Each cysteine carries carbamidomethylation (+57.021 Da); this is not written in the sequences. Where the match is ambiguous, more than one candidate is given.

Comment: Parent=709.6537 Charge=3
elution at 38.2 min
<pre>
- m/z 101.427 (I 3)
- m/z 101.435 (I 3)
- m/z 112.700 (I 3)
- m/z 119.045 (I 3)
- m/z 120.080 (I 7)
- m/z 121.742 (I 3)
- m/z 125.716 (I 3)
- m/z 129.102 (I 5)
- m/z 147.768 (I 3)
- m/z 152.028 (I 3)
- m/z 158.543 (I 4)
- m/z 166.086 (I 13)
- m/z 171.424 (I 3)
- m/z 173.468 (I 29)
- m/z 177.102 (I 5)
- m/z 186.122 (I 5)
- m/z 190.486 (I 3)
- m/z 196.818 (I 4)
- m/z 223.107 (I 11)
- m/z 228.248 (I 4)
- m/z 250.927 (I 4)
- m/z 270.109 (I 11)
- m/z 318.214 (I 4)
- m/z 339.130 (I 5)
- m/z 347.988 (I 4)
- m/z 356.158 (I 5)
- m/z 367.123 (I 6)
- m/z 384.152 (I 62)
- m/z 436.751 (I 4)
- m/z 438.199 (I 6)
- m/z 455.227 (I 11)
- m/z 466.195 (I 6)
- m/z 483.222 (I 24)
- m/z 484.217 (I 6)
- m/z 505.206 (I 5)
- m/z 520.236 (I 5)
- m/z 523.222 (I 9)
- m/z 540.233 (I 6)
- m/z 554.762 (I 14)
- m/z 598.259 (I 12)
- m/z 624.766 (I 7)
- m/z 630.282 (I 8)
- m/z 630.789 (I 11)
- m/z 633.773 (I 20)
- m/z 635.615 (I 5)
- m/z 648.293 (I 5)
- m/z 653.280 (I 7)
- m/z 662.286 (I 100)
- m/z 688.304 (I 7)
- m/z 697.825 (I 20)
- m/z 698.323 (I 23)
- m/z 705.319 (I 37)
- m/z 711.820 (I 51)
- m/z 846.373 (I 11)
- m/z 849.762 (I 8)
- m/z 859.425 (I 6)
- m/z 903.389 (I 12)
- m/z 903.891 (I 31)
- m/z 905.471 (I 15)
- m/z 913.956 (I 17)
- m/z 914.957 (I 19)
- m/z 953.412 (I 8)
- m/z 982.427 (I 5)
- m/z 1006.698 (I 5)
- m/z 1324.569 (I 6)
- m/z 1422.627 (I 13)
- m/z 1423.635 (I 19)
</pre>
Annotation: 120.080 -> F immonium, 166.086 -> y1, 223.107 -> y2, 270.109 -> PGD internal, 384.152 -> PGDN internal, 483.222 -> PGDNV internal, 598.259 -> b10 2+, 624.766 -> b11-H2O 2+, 633.773 -> b11 2+, 653.280 -> b12-H2O 2+, 662.286 -> b12 2+, 705.319 -> y7, 711.820 -> b13 2+, 846.373 -> b16 2+, 903.389 -> b17 2+, 1422.627 -> b13, 1423.635 -> b13 iso1
Ranking:
  SVEM(ox)HHESLEAGVPGDNVGF [0.90]
Modifications: oxidation on M4 | Chemical formula: C90H135N25O33S | Precursor mass error: +0.8 ppm | Cleavages seen: 8 of 19 | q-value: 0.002 | Cleavage: one end was not made by the enzyme

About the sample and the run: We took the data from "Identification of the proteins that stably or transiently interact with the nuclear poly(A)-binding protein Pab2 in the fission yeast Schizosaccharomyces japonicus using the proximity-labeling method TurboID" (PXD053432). Source organism: Schizosaccharomyces japonicus. Experimental condition: material: vegetative cells; genotype: parental strain (untagged); treatment: no bait (parental control); extract: streptavidin enrichment of biotinylated proteins. Proteins were cut into peptides with trypsin. Which instrument and fragmentation? Orbitrap Fusion and HCD.